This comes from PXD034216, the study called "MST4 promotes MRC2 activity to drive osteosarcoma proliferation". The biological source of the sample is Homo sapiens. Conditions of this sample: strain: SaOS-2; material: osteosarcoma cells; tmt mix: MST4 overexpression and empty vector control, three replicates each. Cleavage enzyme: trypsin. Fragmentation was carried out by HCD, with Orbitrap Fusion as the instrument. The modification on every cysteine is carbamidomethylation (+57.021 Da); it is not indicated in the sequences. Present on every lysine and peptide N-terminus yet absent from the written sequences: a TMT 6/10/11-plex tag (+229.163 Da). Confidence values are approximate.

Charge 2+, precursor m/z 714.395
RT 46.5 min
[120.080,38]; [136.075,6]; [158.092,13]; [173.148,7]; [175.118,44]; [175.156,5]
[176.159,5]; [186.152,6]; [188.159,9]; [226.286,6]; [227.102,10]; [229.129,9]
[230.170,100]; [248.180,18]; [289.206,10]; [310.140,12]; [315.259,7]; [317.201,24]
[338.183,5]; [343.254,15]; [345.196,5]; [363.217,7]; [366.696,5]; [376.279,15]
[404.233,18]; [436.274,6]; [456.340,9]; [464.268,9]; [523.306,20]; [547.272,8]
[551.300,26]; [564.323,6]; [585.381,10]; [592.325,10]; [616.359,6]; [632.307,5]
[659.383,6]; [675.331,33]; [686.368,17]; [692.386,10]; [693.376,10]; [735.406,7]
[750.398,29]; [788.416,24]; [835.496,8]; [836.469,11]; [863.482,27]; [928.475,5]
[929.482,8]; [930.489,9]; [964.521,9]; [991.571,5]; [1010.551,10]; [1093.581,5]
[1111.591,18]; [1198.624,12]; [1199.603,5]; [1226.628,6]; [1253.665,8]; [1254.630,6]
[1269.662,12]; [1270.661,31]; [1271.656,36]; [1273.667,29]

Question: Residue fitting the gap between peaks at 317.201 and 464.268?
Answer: gap=147.067; residue=phenylalanine (F); residue mass=147.068

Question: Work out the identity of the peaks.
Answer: 120.080: immonium F; 158.092: y1-NH3+; 175.118: y1+; 229.129: y2-NH3+; 230.170: whole tag; 289.206: a1+; 317.201: b1+; 436.274: a2+; 464.268: b2+; 564.323: a3+; 592.325: b3+; 693.376: b4+; 735.406: y7+; 750.398: b5+; 836.469: y8+; 863.482: b6+; 964.521: y9+; 1010.551: b7+; 1093.581: b8-H2O+; 1111.591: b8+; 1253.665: b10+

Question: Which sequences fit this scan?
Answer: SFQTGLFTAAR
Reliability: firm

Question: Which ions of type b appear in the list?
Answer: b1, b2, b3, b4, b5, b6, b7, b8 and b10.

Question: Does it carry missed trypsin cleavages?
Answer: Zero missed sites.